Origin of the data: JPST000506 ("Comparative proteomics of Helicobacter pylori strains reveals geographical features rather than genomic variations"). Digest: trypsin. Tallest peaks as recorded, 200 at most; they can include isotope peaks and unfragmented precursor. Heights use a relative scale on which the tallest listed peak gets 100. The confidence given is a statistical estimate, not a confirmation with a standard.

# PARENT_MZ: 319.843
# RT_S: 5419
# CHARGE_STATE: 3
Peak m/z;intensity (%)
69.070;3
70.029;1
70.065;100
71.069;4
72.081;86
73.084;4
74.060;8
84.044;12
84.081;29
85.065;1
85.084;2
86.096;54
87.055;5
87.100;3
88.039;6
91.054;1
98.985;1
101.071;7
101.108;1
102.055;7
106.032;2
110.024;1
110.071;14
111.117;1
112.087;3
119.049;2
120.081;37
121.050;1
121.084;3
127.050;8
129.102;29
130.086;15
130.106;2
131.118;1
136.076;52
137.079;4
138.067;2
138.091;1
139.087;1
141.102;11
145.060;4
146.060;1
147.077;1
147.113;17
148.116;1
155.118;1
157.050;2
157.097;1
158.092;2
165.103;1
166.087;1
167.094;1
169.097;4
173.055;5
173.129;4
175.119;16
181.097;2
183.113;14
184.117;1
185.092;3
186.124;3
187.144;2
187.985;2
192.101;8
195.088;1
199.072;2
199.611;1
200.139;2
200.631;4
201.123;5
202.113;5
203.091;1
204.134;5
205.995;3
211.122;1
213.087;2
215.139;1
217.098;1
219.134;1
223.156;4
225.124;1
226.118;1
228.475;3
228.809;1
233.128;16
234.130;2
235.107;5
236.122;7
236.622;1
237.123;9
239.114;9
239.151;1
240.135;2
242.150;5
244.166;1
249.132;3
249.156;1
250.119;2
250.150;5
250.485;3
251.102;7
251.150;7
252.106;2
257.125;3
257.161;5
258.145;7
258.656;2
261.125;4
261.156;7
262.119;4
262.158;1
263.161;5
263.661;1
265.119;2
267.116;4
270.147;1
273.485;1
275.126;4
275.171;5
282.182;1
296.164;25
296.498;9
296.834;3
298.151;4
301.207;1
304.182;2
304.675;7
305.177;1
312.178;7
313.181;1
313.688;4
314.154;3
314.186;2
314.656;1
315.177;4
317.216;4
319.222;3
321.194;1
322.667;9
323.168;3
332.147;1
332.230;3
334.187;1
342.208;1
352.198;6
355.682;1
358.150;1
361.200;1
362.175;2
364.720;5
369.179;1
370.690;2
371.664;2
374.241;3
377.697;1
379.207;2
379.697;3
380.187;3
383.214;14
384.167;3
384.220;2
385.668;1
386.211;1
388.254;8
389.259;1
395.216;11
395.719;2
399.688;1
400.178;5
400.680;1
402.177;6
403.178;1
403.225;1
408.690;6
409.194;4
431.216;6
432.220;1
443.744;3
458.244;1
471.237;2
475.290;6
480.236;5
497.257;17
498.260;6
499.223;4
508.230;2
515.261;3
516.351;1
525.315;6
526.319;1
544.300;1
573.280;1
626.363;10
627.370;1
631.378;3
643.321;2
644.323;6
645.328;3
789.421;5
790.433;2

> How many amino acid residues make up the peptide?
Peptide length = 8 residues.

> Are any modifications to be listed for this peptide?
None.

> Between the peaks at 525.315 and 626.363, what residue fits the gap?
Here the gap is 101.048, a match for threonine (T) with its residue mass of 101.048.

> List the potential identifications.
APYTHLQK (almost certain, 99%)

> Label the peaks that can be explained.
y1 at 147.11; y1^2 at 74.06; y2 at 275.17; y2^2 at 138.09; y3 at 388.25; y4 at 525.32; y4^2 at 263.16; y5 at 626.36; y5^2 at 313.69; y6 at 789.42; y6^2 at 395.22; y7^2 at 443.74; y7^3 at 296.16; b2 at 169.10; y1-H2O at 129.10; y1-NH3 at 130.09; y2-H2O at 257.16; y2-NH3 at 258.15; y6-H2O^2 at 386.21; b3-H2O at 314.15; a2 at 141.10; int. THL-H2O at 334.19; int. THL at 352.20; int. HLQ at 379.21; int. YTH-H2O at 384.17; int. YTH at 402.18; int. YTHL at 515.26; imm P at 70.07; imm Q-NH3 at 84.04; imm K-NH3 at 84.08; imm L/I at 86.10; imm Q at 101.07; imm K at 101.11; imm H at 110.07; imm Y at 136.08; imm P M+1 at 71.07; imm K-NH3 M+1 at 85.08; imm L/I M+1 at 87.10; y1-H2O M+1 at 130.11; imm Y M+1 at 137.08; y1 M+1 at 148.12; y4^2 M+1 at 263.66; y7^3 M+1 at 296.50; y7^3 M+2 at 296.83; y5^2 M+1 at 314.19; y3 M+1 at 389.26; y6^2 M+1 at 395.72; int. YTH M+1 at 403.18; y4 M+1 at 526.32; y5 M+1 at 627.37